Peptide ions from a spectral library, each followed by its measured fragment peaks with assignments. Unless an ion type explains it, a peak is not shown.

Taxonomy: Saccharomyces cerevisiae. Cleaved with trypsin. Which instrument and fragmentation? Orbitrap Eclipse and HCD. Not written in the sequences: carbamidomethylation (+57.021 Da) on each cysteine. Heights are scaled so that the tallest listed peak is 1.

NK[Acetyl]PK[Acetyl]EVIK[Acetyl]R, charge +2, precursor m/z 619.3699
126.092  0.54 <K(ac)-NH3 immonium>
158.093  0.03 <y(1)-NH3+>
175.120  0.22 <y(1)+>
268.129  0.02 <b(2)-NH3+>
285.157  0.29 <b(2)+>
345.225  0.04 <y(2)+>
428.765  0.02 <y(6)++>
458.310  0.05 <y(3)+>
468.286  0.03 <y(7)-H2O++>
477.294  0.40 <y(7)++>
557.379  0.06 <y(4)+>
562.347  0.05 <y(8)++>
686.422  0.10 <y(5)+>
856.527  0.05 <y(6)+>
953.580  1.00 <y(7)+>
Probability: 0.90